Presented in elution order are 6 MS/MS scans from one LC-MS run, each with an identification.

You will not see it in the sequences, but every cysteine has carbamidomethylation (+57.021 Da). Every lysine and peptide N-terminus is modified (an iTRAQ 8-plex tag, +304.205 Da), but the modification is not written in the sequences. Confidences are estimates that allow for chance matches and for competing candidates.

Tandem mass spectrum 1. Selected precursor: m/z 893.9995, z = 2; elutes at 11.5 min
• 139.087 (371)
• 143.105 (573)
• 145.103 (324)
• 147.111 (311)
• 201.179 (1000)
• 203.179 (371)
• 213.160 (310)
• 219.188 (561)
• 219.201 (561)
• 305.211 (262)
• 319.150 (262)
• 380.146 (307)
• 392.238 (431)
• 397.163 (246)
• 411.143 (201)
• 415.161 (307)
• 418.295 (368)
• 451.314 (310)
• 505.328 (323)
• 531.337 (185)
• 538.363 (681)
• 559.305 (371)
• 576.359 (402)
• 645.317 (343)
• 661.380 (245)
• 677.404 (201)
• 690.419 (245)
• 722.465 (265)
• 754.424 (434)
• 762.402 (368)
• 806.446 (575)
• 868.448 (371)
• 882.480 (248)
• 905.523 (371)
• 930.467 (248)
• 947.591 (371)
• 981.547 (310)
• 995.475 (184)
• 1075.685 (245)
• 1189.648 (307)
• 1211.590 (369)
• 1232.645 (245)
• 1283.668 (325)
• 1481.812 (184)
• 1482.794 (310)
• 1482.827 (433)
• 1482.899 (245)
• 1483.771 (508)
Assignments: y1 +K at 451.314 | y4 +SES at 754.424 | y5 +Q at 882.480 | y6 +V at 981.547 | b1 +S at 392.238 | b2 +I at 505.328 | b3 +A at 576.359 | b4 +T at 677.404 | b5 +E at 806.446 | b6 +V at 905.523 | b9-NH3 at 1232.645 | tag ion at 305.211
Top hit: SIATEVQSESK (confident, 99%)

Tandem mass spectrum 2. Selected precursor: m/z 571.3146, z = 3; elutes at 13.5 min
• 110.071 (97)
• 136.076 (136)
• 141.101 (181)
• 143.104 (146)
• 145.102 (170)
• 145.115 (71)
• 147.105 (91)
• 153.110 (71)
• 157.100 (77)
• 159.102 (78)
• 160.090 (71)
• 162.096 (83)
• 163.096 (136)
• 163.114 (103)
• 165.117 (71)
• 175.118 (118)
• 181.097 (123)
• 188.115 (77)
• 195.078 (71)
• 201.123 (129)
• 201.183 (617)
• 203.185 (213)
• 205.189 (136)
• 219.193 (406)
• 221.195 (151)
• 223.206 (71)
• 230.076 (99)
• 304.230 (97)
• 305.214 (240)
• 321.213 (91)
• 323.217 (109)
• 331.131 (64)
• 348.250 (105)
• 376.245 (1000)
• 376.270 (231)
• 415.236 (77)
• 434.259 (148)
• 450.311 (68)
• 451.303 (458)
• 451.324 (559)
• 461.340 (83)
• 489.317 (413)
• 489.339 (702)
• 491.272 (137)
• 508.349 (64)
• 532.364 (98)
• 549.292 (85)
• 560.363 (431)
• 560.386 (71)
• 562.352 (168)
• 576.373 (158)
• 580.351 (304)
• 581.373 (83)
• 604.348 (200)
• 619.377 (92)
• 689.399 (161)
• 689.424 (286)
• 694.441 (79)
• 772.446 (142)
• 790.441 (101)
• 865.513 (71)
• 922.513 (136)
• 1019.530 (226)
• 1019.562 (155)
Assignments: y1 +K at 451.324 | y2 +E at 580.351 | y6 at 922.513 | b1 +A at 376.245 | b2 +L at 489.339 | b3 +A at 560.363 | b4 +E at 689.424 | b8 at 1019.530 | y2-H2O at 562.352 | b5-H2O at 772.446 | a1 at 348.250 | a2 at 461.340 | internal GGD at 230.076 | tag ion at 305.214
Top hit: ALAETGGDLEK (confident, 99%)
Protein match: Elongation factor Ts, mitochondrial (EFTS, A0A444YZQ9)

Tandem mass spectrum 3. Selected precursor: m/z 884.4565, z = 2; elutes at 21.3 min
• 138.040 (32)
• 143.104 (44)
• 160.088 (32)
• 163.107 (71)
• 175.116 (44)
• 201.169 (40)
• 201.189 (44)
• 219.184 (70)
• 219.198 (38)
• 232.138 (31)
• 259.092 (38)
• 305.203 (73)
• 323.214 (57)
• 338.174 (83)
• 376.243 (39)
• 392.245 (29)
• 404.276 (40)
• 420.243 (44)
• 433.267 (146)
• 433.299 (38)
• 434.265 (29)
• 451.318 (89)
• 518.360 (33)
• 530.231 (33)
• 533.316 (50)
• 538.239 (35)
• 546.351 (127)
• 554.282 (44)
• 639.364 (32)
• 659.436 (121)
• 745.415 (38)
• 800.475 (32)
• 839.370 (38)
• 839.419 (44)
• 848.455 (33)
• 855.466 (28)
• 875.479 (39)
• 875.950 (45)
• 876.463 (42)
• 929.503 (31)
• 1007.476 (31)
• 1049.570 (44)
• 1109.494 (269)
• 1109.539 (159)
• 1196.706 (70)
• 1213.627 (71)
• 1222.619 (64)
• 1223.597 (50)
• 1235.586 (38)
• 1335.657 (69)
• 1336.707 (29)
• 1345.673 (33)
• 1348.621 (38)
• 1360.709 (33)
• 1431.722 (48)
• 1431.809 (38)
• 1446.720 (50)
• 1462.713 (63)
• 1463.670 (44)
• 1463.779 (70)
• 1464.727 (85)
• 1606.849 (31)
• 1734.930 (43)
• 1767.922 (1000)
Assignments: y1 +R at 175.116 | y2 +G at 232.138 | y10 at 1109.494 | y12 +LL at 1335.657 | b1 +Q at 433.267 | b2 +L at 546.351 | b3 +L at 659.436 | a2 at 518.360 | precursor-NH3 2+ at 875.950 | precursor at 1767.922
Top hit: QLLPGEYTQMAGR (probable, 90%)

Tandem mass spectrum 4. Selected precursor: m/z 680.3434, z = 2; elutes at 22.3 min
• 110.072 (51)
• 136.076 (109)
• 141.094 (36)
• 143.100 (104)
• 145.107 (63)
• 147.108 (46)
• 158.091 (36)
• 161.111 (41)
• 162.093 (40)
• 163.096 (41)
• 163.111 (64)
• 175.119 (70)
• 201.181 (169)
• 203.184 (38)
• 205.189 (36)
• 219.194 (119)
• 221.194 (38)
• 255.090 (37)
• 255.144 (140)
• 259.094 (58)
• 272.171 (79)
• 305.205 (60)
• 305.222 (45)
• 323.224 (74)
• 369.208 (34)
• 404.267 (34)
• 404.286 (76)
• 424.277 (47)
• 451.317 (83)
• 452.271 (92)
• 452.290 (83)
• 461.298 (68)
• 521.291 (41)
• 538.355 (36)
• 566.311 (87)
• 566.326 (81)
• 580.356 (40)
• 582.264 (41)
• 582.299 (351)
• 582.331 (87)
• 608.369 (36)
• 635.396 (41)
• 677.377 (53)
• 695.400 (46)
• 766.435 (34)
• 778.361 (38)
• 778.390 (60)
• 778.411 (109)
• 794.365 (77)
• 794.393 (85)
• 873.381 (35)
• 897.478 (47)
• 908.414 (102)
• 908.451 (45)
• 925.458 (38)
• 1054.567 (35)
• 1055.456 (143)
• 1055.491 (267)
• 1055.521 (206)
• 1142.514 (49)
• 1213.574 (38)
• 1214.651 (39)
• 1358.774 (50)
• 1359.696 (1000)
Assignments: y1 +R at 175.119 | y2 +P at 272.171 | y4 +FY at 582.299 | y6 +PD at 794.393 | y7 +N at 908.414 | b2 +FN at 566.326 | b4 +PD at 778.411 | b5 +F at 925.458 | y1-NH3 at 158.091 | y2-NH3 at 255.144 | b5-NH3 at 908.451 | a5 at 897.478 | precursor at 1359.696 | immonium Y at 136.076
Top hit: FNPDFYPR (confident, 99%)
Protein match: coproporphyrinogen oxidase (Ahy_B07g088937, A0A444YFW7)

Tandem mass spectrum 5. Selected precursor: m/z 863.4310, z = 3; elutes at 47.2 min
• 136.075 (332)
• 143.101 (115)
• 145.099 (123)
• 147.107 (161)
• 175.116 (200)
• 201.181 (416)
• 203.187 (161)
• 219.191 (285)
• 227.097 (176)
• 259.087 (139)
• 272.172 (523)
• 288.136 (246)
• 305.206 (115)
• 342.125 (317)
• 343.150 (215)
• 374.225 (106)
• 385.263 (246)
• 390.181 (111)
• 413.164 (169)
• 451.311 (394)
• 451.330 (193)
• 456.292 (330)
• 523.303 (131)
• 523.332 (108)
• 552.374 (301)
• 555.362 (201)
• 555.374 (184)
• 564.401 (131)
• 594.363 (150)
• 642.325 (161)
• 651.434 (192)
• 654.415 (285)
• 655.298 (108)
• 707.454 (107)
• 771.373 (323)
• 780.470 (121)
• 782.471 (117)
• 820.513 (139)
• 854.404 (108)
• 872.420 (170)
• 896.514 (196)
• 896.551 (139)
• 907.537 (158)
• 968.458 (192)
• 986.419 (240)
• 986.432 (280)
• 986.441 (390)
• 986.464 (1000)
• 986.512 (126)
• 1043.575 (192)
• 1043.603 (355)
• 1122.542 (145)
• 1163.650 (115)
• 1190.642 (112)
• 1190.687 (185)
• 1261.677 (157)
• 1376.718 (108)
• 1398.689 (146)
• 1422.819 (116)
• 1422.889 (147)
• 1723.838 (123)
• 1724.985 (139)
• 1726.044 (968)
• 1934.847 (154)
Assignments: y1 +R at 175.116 | y2 +P at 272.172 | y3 +L at 385.263 | y4 +A at 456.292 | y5 +V at 555.362 | y6 +V at 654.415 | y7 +Q at 782.471 | y8 +N at 896.514 | y9 +F at 1043.603 | y10 +F at 1190.687 | y11 +A at 1261.677 | y12 +D at 1376.718 | b3 +SSY at 642.325 | b4 +E at 771.373 | b5 +T at 872.420 | b6 +N at 986.464 | b14 at 1934.847 | b5-H2O at 854.404 | b6-H2O at 968.458 | internal PED at 342.125 | internal PEDA at 413.164 | immonium Y at 136.075
Top hit: SSYETNPEDAFFNQVVALPR (confident, 99%)

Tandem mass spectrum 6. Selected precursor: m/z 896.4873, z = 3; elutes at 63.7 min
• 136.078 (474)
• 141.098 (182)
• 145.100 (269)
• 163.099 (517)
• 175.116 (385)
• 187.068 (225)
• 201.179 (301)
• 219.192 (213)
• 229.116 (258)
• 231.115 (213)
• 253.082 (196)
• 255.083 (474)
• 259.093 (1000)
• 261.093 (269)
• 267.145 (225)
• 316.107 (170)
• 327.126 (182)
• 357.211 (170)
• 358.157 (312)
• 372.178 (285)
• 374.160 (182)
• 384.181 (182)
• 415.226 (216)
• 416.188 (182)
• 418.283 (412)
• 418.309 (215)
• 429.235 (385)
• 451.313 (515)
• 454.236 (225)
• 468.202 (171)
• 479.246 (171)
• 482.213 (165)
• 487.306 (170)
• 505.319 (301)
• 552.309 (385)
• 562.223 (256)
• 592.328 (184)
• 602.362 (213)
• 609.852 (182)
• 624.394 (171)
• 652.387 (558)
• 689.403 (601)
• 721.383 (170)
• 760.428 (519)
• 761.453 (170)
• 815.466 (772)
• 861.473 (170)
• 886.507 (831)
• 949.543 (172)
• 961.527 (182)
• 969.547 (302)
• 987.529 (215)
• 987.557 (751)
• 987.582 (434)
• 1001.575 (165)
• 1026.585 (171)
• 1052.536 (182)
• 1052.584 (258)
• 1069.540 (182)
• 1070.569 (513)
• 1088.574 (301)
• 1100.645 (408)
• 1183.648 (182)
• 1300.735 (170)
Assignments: y1 +R at 175.116 | y6 at 602.362 | y7 +S at 689.403 | y8 +A at 760.428 | y11 +INI at 1100.645 | y13 +EA at 1300.735 | b2 +IS at 505.319 | b3 +F at 652.387 | b4 +Y at 815.466 | b5 +A at 886.507 | b6 +T at 987.557 | b7 +T at 1088.574 | b6-H2O at 969.547 | b7-H2O at 1070.569 | b8-H2O at 1183.648 | a3 at 624.394 | internal AALT at 357.211 | immonium Y at 136.078
Top hit: ISFYATTIGEEAINIASAAALTR (confident, 99%)

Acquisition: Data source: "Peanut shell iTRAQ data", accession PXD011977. The sample was sourced from Arachis hypogaea. The sample: run type: fraction series; material: shell; extract: high-pH reversed-phase peptide fraction; itraq channels: mixed treatment conditions. The proteins underwent trypsin digestion. What were the spectra measured on? TripleTOF 5600.